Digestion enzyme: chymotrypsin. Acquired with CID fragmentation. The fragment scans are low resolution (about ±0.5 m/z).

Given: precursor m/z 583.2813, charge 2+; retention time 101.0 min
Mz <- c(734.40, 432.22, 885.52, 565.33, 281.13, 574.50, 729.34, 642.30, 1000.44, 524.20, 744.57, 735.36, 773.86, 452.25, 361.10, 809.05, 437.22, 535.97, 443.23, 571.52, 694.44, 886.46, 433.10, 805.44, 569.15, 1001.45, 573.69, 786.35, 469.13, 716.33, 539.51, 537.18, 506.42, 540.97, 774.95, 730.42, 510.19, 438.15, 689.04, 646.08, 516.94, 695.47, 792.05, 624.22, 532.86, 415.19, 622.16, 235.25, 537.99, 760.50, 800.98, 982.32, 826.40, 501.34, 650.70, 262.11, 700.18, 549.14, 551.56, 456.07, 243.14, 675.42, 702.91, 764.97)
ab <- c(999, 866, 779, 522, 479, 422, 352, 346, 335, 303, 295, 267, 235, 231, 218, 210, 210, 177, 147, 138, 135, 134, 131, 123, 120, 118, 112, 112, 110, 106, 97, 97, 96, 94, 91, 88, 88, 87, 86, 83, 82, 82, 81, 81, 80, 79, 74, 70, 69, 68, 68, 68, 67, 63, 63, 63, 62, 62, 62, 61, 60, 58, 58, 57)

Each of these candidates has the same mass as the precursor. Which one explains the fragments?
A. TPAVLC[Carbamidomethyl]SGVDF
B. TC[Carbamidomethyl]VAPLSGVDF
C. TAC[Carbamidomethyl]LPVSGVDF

B fits best. b and y ions matched in the spectrum: 8 for A, 13 for B and 8 for C.

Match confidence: 0.99
Fragment ions: [(734.40, "y7"), (432.22, "b4"), (885.52, "b9"), (281.13, "y2"), (574.50, "parent-18^2+"), (729.34, "b7"), (642.30, "b6"), (1000.44, "b10"), (524.20, "y5"), (735.36, "y7 iso1"), (361.10, "b3"), (437.22, "y4"), (433.10, "b4 iso1"), (805.44, "y8"), (1001.45, "b10 iso1"), (786.35, "b8"), (716.33, "y7-18"), (730.42, "b7 iso1"), (438.15, "y4 iso1"), (415.19, "b4-17"), (501.34, "a5"), (262.11, "b2")]